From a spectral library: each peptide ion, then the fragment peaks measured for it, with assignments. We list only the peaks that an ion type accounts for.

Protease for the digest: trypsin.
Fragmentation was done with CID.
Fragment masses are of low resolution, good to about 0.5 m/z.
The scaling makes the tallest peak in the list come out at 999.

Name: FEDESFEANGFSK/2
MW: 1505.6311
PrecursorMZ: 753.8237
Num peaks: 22
249.07 224 a2
277.05 272 b2
392.16 263 b3
438.33 200 y4
503.28 115 b4-H2O
521.20 278 b4
552.25 333 y5
590.29 151 b5-H2O
608.32 329 b5
609.48 141 b5 isotope
623.34 566 y6
624.54 153 y6 isotope
734.36 263 y7-H2O
745.02 209 precursor-H2O++
899.55 569 y8
900.53 284 y8 isotope
955.46 148 b8
986.58 999 y9
987.58 316 y9 isotope
1115.59 121 y10
1230.52 693 y11
1231.72 275 y11 isotope
Assignment confidence: 0.99